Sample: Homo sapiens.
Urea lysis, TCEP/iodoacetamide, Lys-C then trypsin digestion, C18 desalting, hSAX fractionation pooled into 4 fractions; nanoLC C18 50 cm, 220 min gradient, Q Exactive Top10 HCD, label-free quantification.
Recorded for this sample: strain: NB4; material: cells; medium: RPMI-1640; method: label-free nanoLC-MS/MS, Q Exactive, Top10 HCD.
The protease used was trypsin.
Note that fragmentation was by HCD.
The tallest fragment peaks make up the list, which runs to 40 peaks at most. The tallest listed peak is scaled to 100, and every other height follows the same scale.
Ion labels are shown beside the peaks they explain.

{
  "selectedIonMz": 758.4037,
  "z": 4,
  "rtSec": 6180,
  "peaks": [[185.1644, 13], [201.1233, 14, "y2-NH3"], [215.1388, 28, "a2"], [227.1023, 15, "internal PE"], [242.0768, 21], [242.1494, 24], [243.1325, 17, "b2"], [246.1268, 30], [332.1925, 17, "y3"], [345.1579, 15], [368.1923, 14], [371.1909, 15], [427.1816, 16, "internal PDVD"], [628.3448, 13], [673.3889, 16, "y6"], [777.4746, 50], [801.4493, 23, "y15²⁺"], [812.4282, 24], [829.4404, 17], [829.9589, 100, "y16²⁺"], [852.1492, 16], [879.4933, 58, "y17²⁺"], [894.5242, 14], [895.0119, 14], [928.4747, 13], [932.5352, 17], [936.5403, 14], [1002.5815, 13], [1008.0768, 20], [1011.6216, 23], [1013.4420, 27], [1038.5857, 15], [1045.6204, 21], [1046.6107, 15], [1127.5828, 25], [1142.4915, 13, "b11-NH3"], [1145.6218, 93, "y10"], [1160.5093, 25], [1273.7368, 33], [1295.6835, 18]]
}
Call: ELASQPDVDGFLVGGASLKPEFVDIINAK with an M+1 precursor
Confidence: fairly high
Protein: Triosephosphate isomerase (TPI1, P60174)
Protein positions: 220-248
Protein's organism: Homo sapiens
Order taken from the database: E1-L2, A3-L12, G15-K19, P20-V23, D24-I26, N27-K29